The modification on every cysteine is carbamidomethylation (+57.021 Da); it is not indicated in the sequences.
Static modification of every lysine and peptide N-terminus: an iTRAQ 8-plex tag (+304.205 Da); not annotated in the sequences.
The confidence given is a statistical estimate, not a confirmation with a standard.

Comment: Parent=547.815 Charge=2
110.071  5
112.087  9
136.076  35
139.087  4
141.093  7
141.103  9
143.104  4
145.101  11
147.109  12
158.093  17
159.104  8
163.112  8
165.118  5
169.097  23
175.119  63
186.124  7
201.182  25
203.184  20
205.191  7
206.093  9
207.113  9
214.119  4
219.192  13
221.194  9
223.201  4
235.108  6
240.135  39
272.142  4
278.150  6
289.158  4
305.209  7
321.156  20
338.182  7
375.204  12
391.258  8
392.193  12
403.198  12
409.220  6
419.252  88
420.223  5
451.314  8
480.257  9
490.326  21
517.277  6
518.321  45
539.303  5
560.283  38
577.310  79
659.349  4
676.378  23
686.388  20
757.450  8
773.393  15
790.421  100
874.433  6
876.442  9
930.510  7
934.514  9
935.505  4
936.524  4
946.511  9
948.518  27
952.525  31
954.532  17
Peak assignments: 175.119 = y1 +R; 338.182 = y2 +Y; 409.220 = y3 +A; 480.257 = y4 +A; 577.310 = y5 +P; 289.158 = y5²⁺; 676.378 = y6 +V; 419.252 = b1 +N; 518.321 = b2 +V; 757.450 = b5 +PAA; 158.093 = y1-NH3; 321.156 = y2-NH3; 392.193 = y3-NH3; 560.283 = y5-NH3; 659.349 = y6-NH3; 391.258 = a1; 490.326 = a2; 539.303 = precursor-NH3²⁺; 141.103 = PA-CO internal; 169.097 = PA internal; 207.113 = AY-CO internal; 235.108 = AY internal; 240.135 = PAA internal; 403.198 = PAAY internal; 112.087 = Imm-R-NH3; 136.076 = Imm-Y
Top hit: NVPAAYR (prob. 0.99)
Molecular formula: C42[13C]7H79N14[15N]O13; Theoretical neutral mass: 1093.6187 Da; Share of listed intensity explained: 56%; From protein: Cation-dependent mannose-6-phosphate receptor (M6PR, A0A452DYS4); Neutral mass: 1093.615 Da

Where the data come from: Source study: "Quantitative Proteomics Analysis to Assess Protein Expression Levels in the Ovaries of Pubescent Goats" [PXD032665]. The sample was taken from Capra hircus. The sample: strain: Anhui white goat; material: ovary; itraq mix: prepubertal and pubertal ovaries. Proteins were proteolysed with trypsin. The peptides were measured on Q Exactive HF.